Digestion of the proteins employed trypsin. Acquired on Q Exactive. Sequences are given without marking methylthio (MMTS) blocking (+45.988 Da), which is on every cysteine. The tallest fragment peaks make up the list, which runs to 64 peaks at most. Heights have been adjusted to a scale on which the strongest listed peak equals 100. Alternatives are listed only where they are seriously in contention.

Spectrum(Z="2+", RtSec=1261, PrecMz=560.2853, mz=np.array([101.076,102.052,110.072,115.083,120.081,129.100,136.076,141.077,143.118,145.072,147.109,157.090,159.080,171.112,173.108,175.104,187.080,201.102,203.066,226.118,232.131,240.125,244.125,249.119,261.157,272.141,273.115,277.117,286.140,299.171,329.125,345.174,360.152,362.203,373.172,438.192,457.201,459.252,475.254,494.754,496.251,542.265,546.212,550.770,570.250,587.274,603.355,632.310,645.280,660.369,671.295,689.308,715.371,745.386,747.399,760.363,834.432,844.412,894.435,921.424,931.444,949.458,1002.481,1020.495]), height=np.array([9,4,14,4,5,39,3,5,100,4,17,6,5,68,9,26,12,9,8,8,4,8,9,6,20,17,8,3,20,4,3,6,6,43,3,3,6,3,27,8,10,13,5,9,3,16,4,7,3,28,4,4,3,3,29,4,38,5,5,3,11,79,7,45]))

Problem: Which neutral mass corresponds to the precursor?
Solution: 1118.556 Da = 2 × (m/z − 1.00728).

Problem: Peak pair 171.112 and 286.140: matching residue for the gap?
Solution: The gap amounts to 115.028; the matching residue is aspartate (D) at residue mass 115.027.

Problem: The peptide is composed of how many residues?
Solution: A total of 11 residues.

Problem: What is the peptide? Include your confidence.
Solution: VADSSGQITNK - 0.99

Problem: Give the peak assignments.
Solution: a2 = 143.118 | y9 = 949.458 | b2 = 171.112 | y10 = 1020.495 | y3 = 362.203 | y8 = 834.432 | y7 = 747.399 | y6 = 660.369 | b3 = 286.140 | y2 = 261.157 | y9-H2O = 931.444 | DS internal = 203.066 | y10-H2O = 1002.481 | y3-NH3 = 345.174 | SSGQ internal = 360.152 | GQI internal = 299.171 | b4 = 373.172 | b7 = 645.280

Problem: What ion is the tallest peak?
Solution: The identity of the m/z 143.118 peak is a2: the first 2 residues (VA), charge 1+, minus CO.

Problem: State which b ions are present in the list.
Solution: b2, b3, b4 and b7.

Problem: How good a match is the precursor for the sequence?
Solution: That is an error of -0.6 ppm, since the calculated m/z is 560.2857.